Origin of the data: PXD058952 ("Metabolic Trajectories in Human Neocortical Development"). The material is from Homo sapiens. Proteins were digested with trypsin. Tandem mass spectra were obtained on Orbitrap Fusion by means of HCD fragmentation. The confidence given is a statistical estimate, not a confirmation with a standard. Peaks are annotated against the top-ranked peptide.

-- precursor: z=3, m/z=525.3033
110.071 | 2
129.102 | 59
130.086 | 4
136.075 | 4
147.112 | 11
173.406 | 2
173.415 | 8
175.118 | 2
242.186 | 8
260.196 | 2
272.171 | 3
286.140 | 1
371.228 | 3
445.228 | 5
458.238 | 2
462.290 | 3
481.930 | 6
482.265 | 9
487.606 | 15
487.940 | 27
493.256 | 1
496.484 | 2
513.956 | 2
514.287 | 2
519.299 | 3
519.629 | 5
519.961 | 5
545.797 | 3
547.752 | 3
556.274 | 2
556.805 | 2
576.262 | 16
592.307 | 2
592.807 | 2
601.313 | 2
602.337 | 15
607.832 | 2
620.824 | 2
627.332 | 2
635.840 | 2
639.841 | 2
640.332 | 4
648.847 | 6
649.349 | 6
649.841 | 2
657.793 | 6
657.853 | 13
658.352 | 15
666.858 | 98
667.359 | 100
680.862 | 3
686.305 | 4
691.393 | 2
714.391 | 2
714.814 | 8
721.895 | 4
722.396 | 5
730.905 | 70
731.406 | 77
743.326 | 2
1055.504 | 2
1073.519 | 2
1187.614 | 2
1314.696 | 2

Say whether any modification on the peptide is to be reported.
None to report.

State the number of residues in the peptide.
The peptide has 13 residues.

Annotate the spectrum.
* 129.102 = y1-H2O
* 130.086 = y1-NH3
* 147.112 = y1
* 242.186 = b2
* 260.196 = y2
* 371.228 = b3
* 462.290 = y4
* 487.606 = y12+++
* 487.940 = y12+++ isotope
* 519.299 = parent-H2O+++
* 519.629 = parent-NH3+++
* 519.961 = parent-NH3+++ isotope
* 545.797 = y9++
* 556.805 = b9++
* 602.337 = y10++
* 648.847 = b11-H2O++
* 649.349 = b11-H2O++ isotope
* 657.853 = b11++
* 658.352 = b11++ isotope
* 666.858 = y11++
* 667.359 = y11++ isotope
* 691.393 = y6
* 714.391 = b12++
* 721.895 = y12-H2O++
* 722.396 = y12-NH3++
* 730.905 = y12++
* 731.406 = y12++ isotope
* 1314.696 = b11

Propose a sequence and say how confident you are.
IKELRENTQTTIK [0.99]